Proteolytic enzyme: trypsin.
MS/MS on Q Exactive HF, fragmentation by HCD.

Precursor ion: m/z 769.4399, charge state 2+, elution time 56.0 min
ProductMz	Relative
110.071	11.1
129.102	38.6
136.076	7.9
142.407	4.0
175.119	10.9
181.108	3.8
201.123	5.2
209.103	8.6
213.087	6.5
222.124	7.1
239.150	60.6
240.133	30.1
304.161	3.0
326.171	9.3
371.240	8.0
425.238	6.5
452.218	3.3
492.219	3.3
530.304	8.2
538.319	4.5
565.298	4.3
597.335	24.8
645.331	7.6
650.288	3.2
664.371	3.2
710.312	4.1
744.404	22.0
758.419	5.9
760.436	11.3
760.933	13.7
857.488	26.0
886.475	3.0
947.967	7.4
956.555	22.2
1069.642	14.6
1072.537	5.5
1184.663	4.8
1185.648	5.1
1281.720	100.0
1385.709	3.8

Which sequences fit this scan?
  QKPDIVLFPEPVR (confidence 99%)

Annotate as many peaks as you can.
[(175.119, "y1"), (371.240, "y3"), (597.335, "y5"), (744.404, "y6"), (857.488, "y7"), (956.555, "y8"), (1069.642, "y9"), (1184.663, "y10"), (1281.720, "y11"), (239.150, "b2-H2O"), (240.133, "b2-NH3"), (452.218, "b4-NH3"), (565.298, "b5-NH3"), (664.371, "b6-NH3"), (760.436, "parent-H2O²⁺"), (760.933, "parent-NH3²⁺"), (213.087, "internal PD"), (326.171, "internal PDI"), (425.238, "internal PDIV"), (538.319, "internal PDIVL")]

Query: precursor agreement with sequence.
We calculate m/z 769.4405, so the error is -0.8 ppm.

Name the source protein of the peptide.
Titin (Ttn, A2ASS6), residues 1845 to 1857.

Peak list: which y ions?
y1, y3, y5, y6, y7, y8, y9, y10 and y11.

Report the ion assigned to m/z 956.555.
m/z 956.555 is y8: the last 8 residues (VLFPEPVR), charge 1+.